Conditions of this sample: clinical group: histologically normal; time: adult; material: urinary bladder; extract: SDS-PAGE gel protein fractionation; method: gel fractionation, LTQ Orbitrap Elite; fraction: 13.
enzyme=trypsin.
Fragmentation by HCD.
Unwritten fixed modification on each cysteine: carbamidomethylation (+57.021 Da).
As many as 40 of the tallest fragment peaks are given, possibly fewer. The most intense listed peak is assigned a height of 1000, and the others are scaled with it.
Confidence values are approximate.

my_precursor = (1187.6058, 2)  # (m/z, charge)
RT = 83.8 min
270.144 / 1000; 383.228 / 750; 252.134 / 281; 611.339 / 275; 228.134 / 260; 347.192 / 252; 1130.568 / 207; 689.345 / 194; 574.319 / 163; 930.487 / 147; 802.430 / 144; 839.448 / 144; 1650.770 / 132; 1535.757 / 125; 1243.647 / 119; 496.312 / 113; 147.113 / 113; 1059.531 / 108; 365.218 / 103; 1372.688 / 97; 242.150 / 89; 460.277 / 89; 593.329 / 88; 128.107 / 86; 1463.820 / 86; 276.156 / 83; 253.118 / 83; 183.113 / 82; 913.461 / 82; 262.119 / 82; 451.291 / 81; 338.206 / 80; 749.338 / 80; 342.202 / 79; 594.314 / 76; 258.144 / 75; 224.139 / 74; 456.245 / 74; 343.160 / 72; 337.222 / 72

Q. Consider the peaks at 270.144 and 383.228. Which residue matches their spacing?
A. The gap comes to 113.084. The residue that fits is leucine or isoleucine (L/I), residue mass 113.084.

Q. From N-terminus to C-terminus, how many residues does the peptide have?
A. The peptide is 20 residues long.

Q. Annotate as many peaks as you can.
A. 128.11 [a1], 147.11 [y1], 228.13 [int. NL], 242.15 [a2], 252.13 [b2-H2O], 253.12 [b2-NH3], 258.14 [y2-H2O], 270.14 [b2], 276.16 [y2], 342.20 [int. LLD], 343.16 [int. LDN], 347.19 [y3], 365.22 [b3-H2O], 383.23 [b3], 456.25 [int. NLLD], 460.28 [y4], 496.31 [b4], 574.32 [y5], 593.33 [b5-H2O], 594.31 [b5-NH3], 611.34 [b5], 689.35 [y6], 802.43 [y7], 839.45 [b7], 913.46 [y8-NH3], 930.49 [y8], 1059.53 [y9], 1130.57 [y10], 1243.65 [y11], 1372.69 [y12], 1535.76 [y13], 1650.77 [y14]

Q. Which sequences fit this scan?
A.
* (ac)-LNLLDLDYELAEQLDNIAEK: high